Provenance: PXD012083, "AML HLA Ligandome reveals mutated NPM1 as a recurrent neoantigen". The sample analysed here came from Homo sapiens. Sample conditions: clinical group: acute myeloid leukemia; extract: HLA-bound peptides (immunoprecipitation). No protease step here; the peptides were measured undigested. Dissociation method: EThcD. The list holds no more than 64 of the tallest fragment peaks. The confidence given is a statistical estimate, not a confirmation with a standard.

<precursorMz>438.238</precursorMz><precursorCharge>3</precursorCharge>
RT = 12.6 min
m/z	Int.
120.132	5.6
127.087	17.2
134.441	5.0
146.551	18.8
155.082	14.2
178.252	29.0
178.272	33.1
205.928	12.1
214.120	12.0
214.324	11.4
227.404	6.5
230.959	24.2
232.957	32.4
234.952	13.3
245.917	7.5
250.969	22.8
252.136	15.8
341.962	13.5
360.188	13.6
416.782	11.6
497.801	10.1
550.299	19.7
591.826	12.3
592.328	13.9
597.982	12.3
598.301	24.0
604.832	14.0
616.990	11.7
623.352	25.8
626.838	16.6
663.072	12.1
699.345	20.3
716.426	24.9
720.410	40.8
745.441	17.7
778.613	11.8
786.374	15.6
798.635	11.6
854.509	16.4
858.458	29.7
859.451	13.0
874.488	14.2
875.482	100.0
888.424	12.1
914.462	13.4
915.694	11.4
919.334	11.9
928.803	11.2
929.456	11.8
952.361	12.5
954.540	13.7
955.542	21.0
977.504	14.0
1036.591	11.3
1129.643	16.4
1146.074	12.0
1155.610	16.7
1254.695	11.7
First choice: NVETHTSKQLR
Assignment confidence: secure, 99%
Molecular formula: C54H93N19O19
Explained intensity: 22%
Backbone bonds with an ion: 8 of 10
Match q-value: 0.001
Protein's organism: Homo sapiens
Precursor neutral mass: 1311.692 Da
Fragment ions:
214.12,b2
360.19,c3
550.30,y9²⁺
591.83,z10²⁺
592.33,z10²⁺+i
598.30,c5
699.35,c6
716.43,z6
786.37,c7
914.46,c8
954.54,z8
955.54,z8+H
1155.61,c10